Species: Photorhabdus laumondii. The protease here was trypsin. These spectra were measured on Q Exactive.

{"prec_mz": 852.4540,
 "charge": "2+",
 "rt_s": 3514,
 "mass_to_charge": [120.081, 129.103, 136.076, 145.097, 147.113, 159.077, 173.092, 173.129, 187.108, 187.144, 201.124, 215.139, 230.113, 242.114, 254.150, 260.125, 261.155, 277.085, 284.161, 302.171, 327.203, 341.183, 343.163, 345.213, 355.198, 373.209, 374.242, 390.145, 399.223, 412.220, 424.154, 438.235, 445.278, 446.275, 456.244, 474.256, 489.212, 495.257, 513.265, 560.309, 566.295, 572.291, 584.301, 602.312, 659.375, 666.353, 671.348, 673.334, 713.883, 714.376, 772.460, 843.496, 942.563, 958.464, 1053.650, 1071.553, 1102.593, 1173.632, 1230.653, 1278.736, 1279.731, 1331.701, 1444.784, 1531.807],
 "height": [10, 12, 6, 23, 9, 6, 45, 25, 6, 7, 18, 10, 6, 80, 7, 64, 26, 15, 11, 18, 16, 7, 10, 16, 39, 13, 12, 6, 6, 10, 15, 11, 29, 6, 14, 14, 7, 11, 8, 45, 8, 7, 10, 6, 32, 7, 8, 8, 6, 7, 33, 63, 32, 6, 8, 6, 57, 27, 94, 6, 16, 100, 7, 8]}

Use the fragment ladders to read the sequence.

Neutral precursor mass: 1702.893 Da, from m/z 852.4540 at charge 2+.

Stepping through the y ions from the C-terminus, beginning from water plus a proton (19.018):
y1 147.113: +128.095 = K
y2 261.155: +114.042 = N
y3 374.242: +113.087 = L/I
y4 445.278: +71.036 = A
y5 560.309: +115.031 = D
y6 659.375: +99.066 = V
y7 772.460: +113.085 = L/I
y8 843.496: +71.036 = A
y9 942.563: +99.067 = V
y10 1102.593: +160.030 = C(+57.02)
y11 1173.632: +71.039 = A
y12 1230.653: +57.021 = G
y13 1331.701: +101.048 = T
y14 1444.784: +113.083 = L/I
y15 1531.807: +87.023 = S
Delta mass, final y ion to intact peptide (MH+): 172.09 = a gap, perhaps A + T

From a start of one proton (1.007), the b ions read from the N-terminal end:
b2 173.092: +172.085 = a gap, perhaps A + T
b3 260.125: +87.033 = S
b4 373.209: +113.084 = L/I
b5 474.256: +101.047 = T
b ion 602.312: +128.056 = a gap, perhaps Q, or A + G

What the steps support is {172.085}SLTGAC[Carbamidomethyl]VALVDALNK; they leave the rest open. Mass does not tell L from I, so L stands for either.

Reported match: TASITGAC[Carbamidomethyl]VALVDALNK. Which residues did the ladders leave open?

TA accounts for the 172.085 gap (calc. 172.085).
Calculated mass 1702.892 Da; observed 1702.893 Da.

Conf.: confident, 99%
Peaks accounted for:
129.103: y_1-H2O
145.097: a_2
147.113: y_1
159.077: int AS
173.092: b_2
173.129: int SI-CO
187.144: int IT-CO
201.124: int SI
215.139: int IT
230.113: int TGA
242.114: b_3-H2O
260.125: b_3
261.155: y_2
284.161: int SIT-H2O
302.171: int SIT
345.213: a_4
355.198: b_4-H2O
373.209: b_4
374.242: y_3
390.145: int TGAC[Carbamidomethyl]
399.223: int ALVD
445.278: y_4
446.275: y_4 13C
456.244: b_5-H2O
474.256: b_5
513.265: b_6-H2O
560.309: y_5
584.301: b_7-H2O
602.312: b_7
659.375: y_6
666.353: y_13(2+)
714.376: y_14-NH3(2+)
772.460: y_7
843.496: y_8
942.563: y_9
1102.593: y_10
1173.632: y_11
1230.653: y_12
1331.701: y_13
1444.784: y_14
1531.807: y_15